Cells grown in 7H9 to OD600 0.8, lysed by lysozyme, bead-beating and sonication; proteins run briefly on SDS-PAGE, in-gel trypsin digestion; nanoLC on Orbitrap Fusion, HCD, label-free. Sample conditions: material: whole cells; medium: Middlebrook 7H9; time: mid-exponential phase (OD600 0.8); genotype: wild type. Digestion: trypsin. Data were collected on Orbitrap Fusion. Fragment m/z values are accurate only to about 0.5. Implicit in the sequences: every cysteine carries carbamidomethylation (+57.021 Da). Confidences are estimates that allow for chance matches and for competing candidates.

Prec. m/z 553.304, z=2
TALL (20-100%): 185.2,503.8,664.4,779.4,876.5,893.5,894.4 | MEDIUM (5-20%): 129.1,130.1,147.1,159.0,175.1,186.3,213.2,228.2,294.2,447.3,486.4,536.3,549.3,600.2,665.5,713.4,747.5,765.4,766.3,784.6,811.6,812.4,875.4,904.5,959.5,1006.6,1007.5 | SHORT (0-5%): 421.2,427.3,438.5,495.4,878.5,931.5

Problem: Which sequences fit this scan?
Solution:
1. VLNDDRVFK | 99%

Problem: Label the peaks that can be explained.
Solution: {"y1-H2O": 129.1, "y1": 147.1, "a2": 185.2, "b2": 213.2, "y2": 294.2, "y7^2+": 447.3, "y8^2+": 503.8, "y4": 549.3, "y5": 664.4, "y5 isotope": 665.5, "b6": 713.4, "y6": 779.4, "b7": 812.4, "y7-H2O": 875.4, "y7-NH3": 876.5, "y7": 893.5, "y7 isotope": 894.4, "a8": 931.5, "b8": 959.5, "y8": 1006.6, "y8 isotope": 1007.5}